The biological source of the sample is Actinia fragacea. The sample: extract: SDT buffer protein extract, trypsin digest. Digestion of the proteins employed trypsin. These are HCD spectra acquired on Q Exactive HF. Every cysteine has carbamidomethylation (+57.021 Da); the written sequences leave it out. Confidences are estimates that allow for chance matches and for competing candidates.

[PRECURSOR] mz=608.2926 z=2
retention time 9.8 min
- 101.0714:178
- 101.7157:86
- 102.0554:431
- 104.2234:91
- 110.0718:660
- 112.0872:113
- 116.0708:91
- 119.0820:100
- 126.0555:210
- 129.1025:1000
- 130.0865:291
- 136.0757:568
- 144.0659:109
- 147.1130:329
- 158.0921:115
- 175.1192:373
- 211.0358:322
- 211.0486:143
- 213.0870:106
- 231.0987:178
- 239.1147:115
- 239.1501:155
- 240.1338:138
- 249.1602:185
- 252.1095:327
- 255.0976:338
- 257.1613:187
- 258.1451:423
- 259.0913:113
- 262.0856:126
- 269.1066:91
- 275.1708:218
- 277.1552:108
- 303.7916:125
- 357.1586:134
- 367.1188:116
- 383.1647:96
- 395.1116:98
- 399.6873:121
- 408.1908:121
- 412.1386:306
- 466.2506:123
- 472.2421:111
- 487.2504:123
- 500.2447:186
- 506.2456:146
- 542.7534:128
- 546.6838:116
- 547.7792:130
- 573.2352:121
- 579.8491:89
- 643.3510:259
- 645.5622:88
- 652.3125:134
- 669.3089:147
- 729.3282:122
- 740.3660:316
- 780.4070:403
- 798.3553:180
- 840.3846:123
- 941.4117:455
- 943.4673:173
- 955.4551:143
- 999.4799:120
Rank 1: [+42.0106]-TEYHRPDQK (confident, 99%)
Molecular formula: C52H78N16O18
Calculated mass: 1214.5680 Da
Precursor mass error: +2.2 ppm
Observed mass: 1214.571 Da
Fragment annotation:
- 101.0714:178 immonium Q
- 101.7157:86 n/a
- 102.0554:431 immonium E
- 104.2234:91 n/a
- 110.0718:660 immonium H
- 112.0872:113 immonium R-17
- 116.0708:91 a1
- 119.0820:100 n/a
- 126.0555:210 n/a
- 129.1025:1000 y1-18
- 130.0865:291 y1-17
- 136.0757:568 immonium Y
- 144.0659:109 b1
- 147.1130:329 y1
- 158.0921:115 n/a
- 175.1192:373 n/a
- 211.0358:322 n/a
- 211.0486:143 n/a
- 213.0870:106 n/a
- 231.0987:178 n/a
- 239.1147:115 n/a
- 239.1501:155 n/a
- 240.1338:138 n/a
- 249.1602:185 n/a
- 252.1095:327 n/a
- 255.0976:338 b2-18
- 257.1613:187 y2-18
- 258.1451:423 y2-17
- 259.0913:113 n/a
- 262.0856:126 n/a
- 269.1066:91 n/a
- 275.1708:218 y2
- 277.1552:108 n/a
- 303.7916:125 n/a
- 357.1586:134 n/a
- 367.1188:116 n/a
- 383.1647:96 n/a
- 395.1116:98 n/a
- 399.6873:121 n/a
- 408.1908:121 n/a
- 412.1386:306 n/a
- 466.2506:123 n/a
- 472.2421:111 y7^2
- 487.2504:123 y4
- 500.2447:186 n/a
- 506.2456:146 internal HRPD
- 542.7534:128 n/a
- 546.6838:116 n/a
- 547.7792:130 n/a
- 573.2352:121 b4
- 579.8491:89 n/a
- 643.3510:259 y5
- 645.5622:88 n/a
- 652.3125:134 n/a
- 669.3089:147 n/a
- 729.3282:122 b5
- 740.3660:316 n/a
- 780.4070:403 y6
- 798.3553:180 n/a
- 840.3846:123 n/a
- 941.4117:455 b7
- 943.4673:173 y7
- 955.4551:143 n/a
- 999.4799:120 n/a